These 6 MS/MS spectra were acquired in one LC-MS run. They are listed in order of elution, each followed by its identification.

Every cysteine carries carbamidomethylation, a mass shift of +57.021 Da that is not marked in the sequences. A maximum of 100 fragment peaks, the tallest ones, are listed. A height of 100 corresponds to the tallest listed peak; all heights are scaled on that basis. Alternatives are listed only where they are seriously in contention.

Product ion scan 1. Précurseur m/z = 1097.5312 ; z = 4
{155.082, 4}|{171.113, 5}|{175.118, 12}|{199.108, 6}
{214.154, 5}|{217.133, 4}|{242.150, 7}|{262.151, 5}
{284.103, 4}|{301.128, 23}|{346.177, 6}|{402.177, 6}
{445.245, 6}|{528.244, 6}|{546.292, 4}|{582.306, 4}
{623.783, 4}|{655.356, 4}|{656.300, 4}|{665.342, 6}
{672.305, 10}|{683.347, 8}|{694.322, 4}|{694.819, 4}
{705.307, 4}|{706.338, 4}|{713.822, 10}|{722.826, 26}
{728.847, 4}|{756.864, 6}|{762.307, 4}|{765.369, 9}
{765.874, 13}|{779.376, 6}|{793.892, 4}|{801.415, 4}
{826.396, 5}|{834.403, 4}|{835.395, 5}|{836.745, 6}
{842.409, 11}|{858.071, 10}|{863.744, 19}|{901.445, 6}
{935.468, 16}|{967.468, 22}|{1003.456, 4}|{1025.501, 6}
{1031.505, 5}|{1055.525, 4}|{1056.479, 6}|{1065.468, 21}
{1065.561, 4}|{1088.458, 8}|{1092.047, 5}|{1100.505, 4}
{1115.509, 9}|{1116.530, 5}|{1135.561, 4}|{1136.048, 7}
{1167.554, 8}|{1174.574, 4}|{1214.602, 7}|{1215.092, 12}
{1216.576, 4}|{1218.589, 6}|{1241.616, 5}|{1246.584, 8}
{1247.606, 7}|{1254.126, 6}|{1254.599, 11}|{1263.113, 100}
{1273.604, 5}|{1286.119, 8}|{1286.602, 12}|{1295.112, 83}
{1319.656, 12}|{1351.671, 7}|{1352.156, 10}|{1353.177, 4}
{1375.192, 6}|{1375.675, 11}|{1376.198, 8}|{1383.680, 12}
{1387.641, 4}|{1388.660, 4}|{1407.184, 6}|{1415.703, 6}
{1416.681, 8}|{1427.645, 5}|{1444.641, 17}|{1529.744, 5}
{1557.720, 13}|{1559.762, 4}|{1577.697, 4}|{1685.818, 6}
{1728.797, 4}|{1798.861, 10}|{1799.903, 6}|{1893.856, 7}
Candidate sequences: {"TPFVTHPGYDTGNGIQLPGTSGQQPSVGQQM[Oxidation]IFEEHGFRR": "very high, 99%"}
Mods: oxidation on M31
Elemental formula: C192H288N56O61S
Monoisotopic mass: 4386.0876 Da
Cleavages seen: 20 of 39
Identified fragments: {"175.118": "y1", "801.415": "y6", "967.468": "y16++", "1031.505": "y17++", "1167.554": "y20++", "1246.584": "y22++", "1295.112": "y23++", "863.744": "y23+++", "1351.671": "y24++", "901.445": "y24+++", "1415.703": "y25++", "199.108": "b2", "346.177": "b3", "445.245": "b4", "546.292": "b5", "683.347": "b6", "1115.509": "b10", "1216.576": "b11", "1273.604": "b12", "1387.641": "b13", "694.322": "b13++", "1444.641": "b14", "722.826": "b14++", "1557.720": "b15", "779.376": "b15++", "1685.818": "b16", "1798.861": "b17", "1319.656": "b26++", "935.468": "y16-CH4SO++", "1135.561": "y20-CH4SO++", "1263.113": "y23-CH4SO++", "1286.119": "y23-H2O++", "1286.602": "y23-NH3++", "1383.680": "y25-CH4SO++", "1407.184": "y25-NH3++", "665.342": "b6-H2O", "1427.645": "b14-NH3", "713.822": "b14-H2O++", "834.403": "b16-H2O++", "1218.589": "b24-H2O++", "1388.660": "b28-H2O++", "171.113": "a2", "655.356": "a6", "1529.744": "a15", "155.082": "int. PG", "214.154": "int. IQ-CO", "242.150": "int. IQ", "528.244": "int. PGTSGQ", "582.306": "int. PFVTH", "694.819": "b13++ M+1"}

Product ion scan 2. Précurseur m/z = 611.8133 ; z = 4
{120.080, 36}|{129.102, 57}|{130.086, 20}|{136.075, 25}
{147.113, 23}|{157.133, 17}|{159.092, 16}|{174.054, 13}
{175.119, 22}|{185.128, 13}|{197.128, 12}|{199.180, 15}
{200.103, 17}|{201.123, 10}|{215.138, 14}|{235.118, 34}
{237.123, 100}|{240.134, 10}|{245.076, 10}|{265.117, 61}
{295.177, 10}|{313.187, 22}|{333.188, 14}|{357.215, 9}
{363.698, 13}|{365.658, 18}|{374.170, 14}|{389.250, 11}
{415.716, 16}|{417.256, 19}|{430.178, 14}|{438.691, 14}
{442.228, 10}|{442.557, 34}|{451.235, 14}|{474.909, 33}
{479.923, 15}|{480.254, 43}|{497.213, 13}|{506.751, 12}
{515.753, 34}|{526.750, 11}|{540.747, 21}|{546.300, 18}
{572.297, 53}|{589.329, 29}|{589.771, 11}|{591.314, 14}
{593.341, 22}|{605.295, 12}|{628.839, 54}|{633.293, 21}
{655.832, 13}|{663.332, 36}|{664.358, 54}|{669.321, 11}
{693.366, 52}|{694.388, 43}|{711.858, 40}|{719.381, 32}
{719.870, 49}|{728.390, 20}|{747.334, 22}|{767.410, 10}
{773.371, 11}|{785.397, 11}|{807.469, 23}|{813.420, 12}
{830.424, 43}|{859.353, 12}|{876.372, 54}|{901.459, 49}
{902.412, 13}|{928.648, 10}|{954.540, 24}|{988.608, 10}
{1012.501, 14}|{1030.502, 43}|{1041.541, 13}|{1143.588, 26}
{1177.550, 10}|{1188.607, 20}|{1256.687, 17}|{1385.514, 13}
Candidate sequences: {"M[Oxidation]EKDLNELQALIEAHFENRK": "very high, 99%"}
Mods: oxidation on M1
Elemental formula: C105H170N30O35S
Monoisotopic mass: 2443.2166 Da
Cleavages seen: 14 of 19
Identified fragments: {"147.113": "y1", "417.256": "y3", "546.300": "y4", "693.366": "y5", "830.424": "y6", "415.716": "y6++", "901.459": "y7", "451.235": "y7++", "1030.502": "y8", "515.753": "y8++", "1143.588": "y9", "572.297": "y9++", "628.839": "y10++", "664.358": "y11++", "728.390": "y12++", "633.293": "b5", "747.334": "b6", "374.170": "b6++", "876.372": "b7", "438.691": "b7++", "129.102": "y1-H2O", "130.086": "y1-NH3", "442.228": "y7-H2O++", "1012.501": "y8-H2O", "506.751": "y8-H2O++", "719.381": "y12-H2O++", "719.870": "y12-NH3++", "365.658": "b6-NH3++", "859.353": "b7-NH3", "430.178": "b7-NH3++", "605.295": "a5", "157.133": "int. AL-CO", "185.128": "int. AL", "200.103": "int. QA", "313.187": "int. LQA", "357.215": "int. KDL", "120.080": "imm. F"}

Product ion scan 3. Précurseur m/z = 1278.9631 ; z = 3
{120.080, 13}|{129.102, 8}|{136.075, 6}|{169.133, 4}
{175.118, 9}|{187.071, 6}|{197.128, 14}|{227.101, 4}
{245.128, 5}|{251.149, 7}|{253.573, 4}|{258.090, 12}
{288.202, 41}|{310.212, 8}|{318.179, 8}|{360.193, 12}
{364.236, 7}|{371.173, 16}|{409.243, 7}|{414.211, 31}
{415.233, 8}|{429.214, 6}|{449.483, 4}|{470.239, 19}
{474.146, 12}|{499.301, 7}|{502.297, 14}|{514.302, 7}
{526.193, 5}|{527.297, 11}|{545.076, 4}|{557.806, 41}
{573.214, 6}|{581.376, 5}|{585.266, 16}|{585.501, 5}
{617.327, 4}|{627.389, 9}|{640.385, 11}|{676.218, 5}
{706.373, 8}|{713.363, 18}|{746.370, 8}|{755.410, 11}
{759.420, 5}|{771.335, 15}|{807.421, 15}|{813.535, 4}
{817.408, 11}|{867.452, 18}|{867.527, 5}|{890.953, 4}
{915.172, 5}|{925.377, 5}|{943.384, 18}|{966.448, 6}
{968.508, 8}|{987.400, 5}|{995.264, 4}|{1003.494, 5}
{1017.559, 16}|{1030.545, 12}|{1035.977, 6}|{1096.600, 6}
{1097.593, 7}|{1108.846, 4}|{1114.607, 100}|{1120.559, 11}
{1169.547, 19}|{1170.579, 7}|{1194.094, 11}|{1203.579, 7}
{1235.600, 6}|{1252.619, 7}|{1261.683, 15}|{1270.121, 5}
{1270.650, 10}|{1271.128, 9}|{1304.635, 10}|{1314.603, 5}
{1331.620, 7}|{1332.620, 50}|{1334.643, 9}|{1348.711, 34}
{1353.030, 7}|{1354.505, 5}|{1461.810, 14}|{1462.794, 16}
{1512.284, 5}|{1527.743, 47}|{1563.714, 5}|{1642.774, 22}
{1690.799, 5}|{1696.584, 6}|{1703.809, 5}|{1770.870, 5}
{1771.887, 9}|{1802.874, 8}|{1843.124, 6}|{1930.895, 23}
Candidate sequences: {"YLHLLDGNENYPCLVDADGDVISFPPITNSEKTK": "high, 90%"}
Mods: only the fixed ones
Elemental formula: C170H260N42O57S
Monoisotopic mass: 3833.8458 Da
Cleavages seen: 14 of 33
Identified fragments: {"706.373": "y6", "807.421": "y7", "1017.559": "y9", "1114.607": "y10", "557.806": "y10++", "1261.683": "y11", "1348.711": "y12", "1461.810": "y13", "1203.579": "y22++", "414.211": "b3", "527.297": "b4", "640.385": "b5", "755.410": "b6", "1169.547": "b10", "1332.620": "b11", "129.102": "y1-H2O", "1096.600": "y10-H2O", "1097.593": "y10-NH3", "1770.870": "y32-H2O++", "1314.603": "b11-H2O", "499.301": "a4", "1304.635": "a11", "364.236": "int. LHL", "371.173": "int. PCL", "409.243": "int. PPIT", "429.214": "int. SFPP", "585.266": "int. PCLVD", "120.080": "imm. F", "136.075": "imm. Y"}

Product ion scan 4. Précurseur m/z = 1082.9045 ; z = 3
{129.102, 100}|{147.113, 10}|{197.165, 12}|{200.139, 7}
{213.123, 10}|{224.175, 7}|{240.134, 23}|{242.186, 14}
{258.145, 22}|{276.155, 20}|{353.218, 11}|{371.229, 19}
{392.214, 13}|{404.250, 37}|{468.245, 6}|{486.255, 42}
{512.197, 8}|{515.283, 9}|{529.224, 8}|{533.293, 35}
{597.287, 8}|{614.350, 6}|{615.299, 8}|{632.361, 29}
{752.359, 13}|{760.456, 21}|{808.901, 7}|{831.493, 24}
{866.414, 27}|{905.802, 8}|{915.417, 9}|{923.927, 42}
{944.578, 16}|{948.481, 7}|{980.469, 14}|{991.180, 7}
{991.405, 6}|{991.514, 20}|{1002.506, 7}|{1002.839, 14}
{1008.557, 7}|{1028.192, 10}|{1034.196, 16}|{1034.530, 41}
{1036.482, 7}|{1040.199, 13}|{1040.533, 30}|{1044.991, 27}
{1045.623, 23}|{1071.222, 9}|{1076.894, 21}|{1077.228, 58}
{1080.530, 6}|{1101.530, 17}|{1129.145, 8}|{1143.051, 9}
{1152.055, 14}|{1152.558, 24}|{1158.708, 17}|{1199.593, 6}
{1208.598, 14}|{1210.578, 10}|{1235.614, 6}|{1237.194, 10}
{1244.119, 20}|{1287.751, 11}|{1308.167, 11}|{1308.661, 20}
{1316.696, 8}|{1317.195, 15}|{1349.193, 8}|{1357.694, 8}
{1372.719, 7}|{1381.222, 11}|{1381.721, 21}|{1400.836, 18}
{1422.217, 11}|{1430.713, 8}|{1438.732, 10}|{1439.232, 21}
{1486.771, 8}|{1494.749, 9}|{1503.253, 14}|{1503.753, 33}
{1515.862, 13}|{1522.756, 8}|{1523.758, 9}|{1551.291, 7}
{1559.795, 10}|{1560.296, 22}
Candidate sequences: {"KLEDECSELKRDIDDLELTLAKVEKEK": "very high, 99%"}
Mods: only the fixed ones
Elemental formula: C138H236N36O51S
Monoisotopic mass: 3245.6701 Da
Cleavages seen: 21 of 26
Identified fragments: {"147.113": "y1", "276.155": "y2", "404.250": "y3", "533.293": "y4", "632.361": "y5", "760.456": "y6", "831.493": "y7", "944.578": "y8", "1045.623": "y9", "1158.708": "y10", "1287.751": "y11", "1400.836": "y12", "1515.862": "y13", "1316.696": "y22++", "1381.222": "y23++", "1438.732": "y24++", "1503.253": "y25++", "1002.506": "y25+++", "1559.795": "y26++", "1040.199": "y26+++", "242.186": "b2", "371.229": "b3", "486.255": "b4", "615.299": "b5", "991.405": "b8", "752.359": "b12++", "808.901": "b13++", "866.414": "b14++", "923.927": "b15++", "980.469": "b16++", "1044.991": "b17++", "1101.530": "b18++", "1152.055": "b19++", "1208.598": "b20++", "1244.119": "b21++", "1308.167": "b22++", "1357.694": "b23++", "1422.217": "b24++", "129.102": "y1-H2O", "258.145": "y2-H2O", "515.283": "y4-H2O", "614.350": "y5-H2O", "1494.749": "y25-NH3++", "1551.291": "y26-NH3++", "224.175": "b2-H2O", "353.218": "b3-H2O", "468.245": "b4-H2O", "597.287": "b5-H2O", "915.417": "b15-NH3++", "1036.482": "b17-NH3++", "1143.051": "b19-H2O++", "1199.593": "b20-H2O++", "1235.614": "b21-NH3++", "1349.193": "b23-NH3++", "1076.894": "parent-H2O+++", "1077.228": "parent-NH3+++", "200.139": "int. AK", "1002.839": "y25+++ M+1", "1040.533": "y26+++ M+1", "1152.558": "b19++ M+1", "1308.661": "b22++ M+1", "1317.195": "y22++ M+1", "1381.721": "y23++ M+1", "1439.232": "y24++ M+1", "1503.753": "y25++ M+1", "1560.296": "y26++ M+1"}

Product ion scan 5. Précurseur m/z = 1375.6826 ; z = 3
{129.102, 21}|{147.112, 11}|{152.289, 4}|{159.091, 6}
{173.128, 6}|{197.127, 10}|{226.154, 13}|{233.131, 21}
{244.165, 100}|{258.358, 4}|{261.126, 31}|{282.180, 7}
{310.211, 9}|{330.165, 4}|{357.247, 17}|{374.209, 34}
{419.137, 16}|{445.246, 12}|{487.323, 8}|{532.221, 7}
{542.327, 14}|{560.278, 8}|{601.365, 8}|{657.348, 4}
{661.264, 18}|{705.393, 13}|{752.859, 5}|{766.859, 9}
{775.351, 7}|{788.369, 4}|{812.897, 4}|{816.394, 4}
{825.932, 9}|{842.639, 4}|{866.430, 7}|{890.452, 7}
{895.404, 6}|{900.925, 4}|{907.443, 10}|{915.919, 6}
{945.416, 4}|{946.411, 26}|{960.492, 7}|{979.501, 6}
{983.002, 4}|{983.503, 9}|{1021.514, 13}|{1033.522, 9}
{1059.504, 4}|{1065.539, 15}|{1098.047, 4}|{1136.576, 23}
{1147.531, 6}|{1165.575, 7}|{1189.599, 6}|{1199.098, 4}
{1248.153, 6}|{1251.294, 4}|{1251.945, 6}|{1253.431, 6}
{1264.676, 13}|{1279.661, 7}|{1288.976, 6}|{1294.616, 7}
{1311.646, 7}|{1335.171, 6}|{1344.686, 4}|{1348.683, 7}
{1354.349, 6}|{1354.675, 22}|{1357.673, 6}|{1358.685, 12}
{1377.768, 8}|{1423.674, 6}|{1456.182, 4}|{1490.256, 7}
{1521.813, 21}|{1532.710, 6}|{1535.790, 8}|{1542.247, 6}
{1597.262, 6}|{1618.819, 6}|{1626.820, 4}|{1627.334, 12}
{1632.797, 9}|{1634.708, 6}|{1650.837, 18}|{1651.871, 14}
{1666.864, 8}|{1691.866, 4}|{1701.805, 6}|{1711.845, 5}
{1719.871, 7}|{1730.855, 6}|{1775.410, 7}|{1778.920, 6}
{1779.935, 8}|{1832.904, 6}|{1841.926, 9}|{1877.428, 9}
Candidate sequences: {"M[Oxidation]LLADQGQSWKEEVVTVETWQEGSLKASCLYGQLPK": "very high, 99%"}
Mods: oxidation on M1
Elemental formula: C182H286N46O59S2
Monoisotopic mass: 4124.0235 Da
Cleavages seen: 24 of 35
Identified fragments: {"147.112": "y1", "244.165": "y2", "357.247": "y3", "542.327": "y5", "705.393": "y6", "1065.539": "y9", "1136.576": "y10", "1264.676": "y11", "1377.768": "y12", "1521.813": "y14", "1650.837": "y15", "825.932": "y15++", "1778.920": "y16", "983.002": "y17++", "1033.522": "y18++", "1098.047": "y19++", "1490.256": "y26++", "1626.820": "y28++", "1288.976": "y34+++", "261.126": "b2", "374.209": "b3", "445.246": "b4", "560.278": "b5", "1532.710": "b13", "766.859": "b13++", "816.394": "b14++", "1730.855": "b15", "129.102": "y1-H2O", "226.154": "y2-H2O", "1189.599": "y21-NH3++", "197.127": "b2-CH4SO", "310.211": "b3-CH4SO", "907.443": "b16-H2O++", "1021.514": "b18-H2O++", "1165.575": "b20-NH3++", "1701.805": "b30-H2O++", "233.131": "a2", "1354.349": "parent-CH4SO+++", "330.165": "int. TVE", "159.091": "imm. W", "983.503": "y17++ M+1", "1354.675": "parent-CH4SO+++ M+1", "1627.334": "y28++ M+1", "1779.935": "y16 M+1"}

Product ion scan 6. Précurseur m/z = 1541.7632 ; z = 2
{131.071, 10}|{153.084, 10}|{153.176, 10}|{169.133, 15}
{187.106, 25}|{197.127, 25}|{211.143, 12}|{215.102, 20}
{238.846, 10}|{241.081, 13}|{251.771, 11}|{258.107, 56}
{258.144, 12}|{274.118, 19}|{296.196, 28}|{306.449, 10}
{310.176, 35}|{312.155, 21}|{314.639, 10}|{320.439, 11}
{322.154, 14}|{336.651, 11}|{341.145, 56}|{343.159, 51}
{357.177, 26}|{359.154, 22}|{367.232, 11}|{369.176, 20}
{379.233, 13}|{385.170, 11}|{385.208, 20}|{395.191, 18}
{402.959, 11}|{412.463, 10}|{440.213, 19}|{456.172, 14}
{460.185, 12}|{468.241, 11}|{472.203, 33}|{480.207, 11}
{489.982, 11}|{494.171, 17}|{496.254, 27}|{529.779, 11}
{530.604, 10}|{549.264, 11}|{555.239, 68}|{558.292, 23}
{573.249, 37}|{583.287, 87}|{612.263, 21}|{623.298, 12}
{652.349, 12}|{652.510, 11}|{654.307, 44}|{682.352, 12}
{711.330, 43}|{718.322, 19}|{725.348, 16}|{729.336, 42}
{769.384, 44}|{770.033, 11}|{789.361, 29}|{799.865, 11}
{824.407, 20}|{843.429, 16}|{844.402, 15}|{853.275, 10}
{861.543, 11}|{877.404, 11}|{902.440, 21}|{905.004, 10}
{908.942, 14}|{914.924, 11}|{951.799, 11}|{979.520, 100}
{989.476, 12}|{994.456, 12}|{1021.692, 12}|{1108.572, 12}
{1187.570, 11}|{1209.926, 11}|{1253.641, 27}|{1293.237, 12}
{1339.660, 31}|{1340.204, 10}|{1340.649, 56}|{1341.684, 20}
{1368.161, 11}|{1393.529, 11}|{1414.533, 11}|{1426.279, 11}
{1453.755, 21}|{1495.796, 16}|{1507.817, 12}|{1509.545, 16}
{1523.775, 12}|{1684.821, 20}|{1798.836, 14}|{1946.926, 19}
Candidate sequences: {"DVQETVGLPVVFDCAISGSEPISVSWYK": "very high, 99%"}
Mods: only the fixed ones
Elemental formula: C139H212N32O45S
Monoisotopic mass: 3081.5005 Da
Cleavages seen: 15 of 27
Identified fragments: {"310.176": "y2", "496.254": "y3", "583.287": "y4", "682.352": "y5", "769.384": "y6", "979.520": "y8", "1108.572": "y9", "1339.660": "y12", "1523.775": "y14", "1798.836": "y16", "215.102": "b2", "343.159": "b3", "472.203": "b4", "573.249": "b5", "729.336": "b7", "555.239": "b5-H2O", "654.307": "b6-H2O", "711.330": "b7-H2O", "824.407": "b8-H2O", "187.106": "a2", "258.144": "int. TVG", "296.196": "int. PVV", "341.145": "int. QET-H2O", "357.177": "int. VQE", "359.154": "int. QET", "367.232": "int. VGLP", "460.185": "int. DCAI", "494.171": "int. FDCA", "558.292": "int. PVVFD", "718.322": "int. PVVFDC"}

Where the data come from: The sample derives from Homo sapiens. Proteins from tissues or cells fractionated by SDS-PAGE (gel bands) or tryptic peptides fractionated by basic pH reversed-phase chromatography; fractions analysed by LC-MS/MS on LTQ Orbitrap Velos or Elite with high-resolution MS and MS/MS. Experimental condition: clinical group: histologically normal; time: fetal; material: heart; extract: basic reversed-phase peptide fractionation; method: basic reversed-phase fractionation, LTQ Orbitrap Elite; fraction: 26. The proteins underwent trypsin digestion. Tandem mass spectra were obtained by HCD.